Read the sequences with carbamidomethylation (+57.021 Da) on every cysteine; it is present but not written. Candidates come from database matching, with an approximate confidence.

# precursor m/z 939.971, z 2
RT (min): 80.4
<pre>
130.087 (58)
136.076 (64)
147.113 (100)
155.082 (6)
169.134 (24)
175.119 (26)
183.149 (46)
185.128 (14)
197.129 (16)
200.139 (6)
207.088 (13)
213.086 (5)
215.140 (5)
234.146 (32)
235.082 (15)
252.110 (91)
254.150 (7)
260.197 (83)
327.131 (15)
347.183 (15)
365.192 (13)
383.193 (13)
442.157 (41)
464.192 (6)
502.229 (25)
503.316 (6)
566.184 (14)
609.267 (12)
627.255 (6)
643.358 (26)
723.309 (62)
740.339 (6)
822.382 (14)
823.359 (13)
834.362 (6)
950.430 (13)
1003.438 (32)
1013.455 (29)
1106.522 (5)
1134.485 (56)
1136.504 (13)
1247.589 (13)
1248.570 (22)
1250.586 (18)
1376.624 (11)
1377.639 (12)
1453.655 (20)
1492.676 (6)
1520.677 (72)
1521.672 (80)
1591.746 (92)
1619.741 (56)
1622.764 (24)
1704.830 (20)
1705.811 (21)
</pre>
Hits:
1) [Delta:H(2)C(2)]-EGNDLYREMIESGVIK, fairly confident, 90%
Monoisotopic mass: 1877.9193 Da; Cleavages seen: 10 of 15; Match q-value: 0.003
Explained peaks:
130.087  y1-NH3+
136.076  immonium Y
147.113  y1+
213.086  b2+
260.197  y2+
327.131  b3+
442.157  b4+
502.229  b8++
503.316  y5+
723.309  b12-H2O++
1003.438  b8+
1134.485  b9+
1247.589  b10+
1376.624  b11+
1492.676  a13+
1520.677  b13+
1521.672  b13+ isotope
1591.746  a14+
1619.741  b14+

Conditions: Species of origin: Arabidopsis thaliana. Sample conditions: strain: Col-0; material: roots; treatment: naphthyl acetic acid; dose: 5 µM; time: 3 days after treatment (17 days growth); medium: 0.3x Murashige and Skoog, 1% sucrose, liquid; extract: anti-GFP co-immunoprecipitation of crosslinked microsomes. The enzyme used for digestion was trypsin. Instrument: Q Exactive.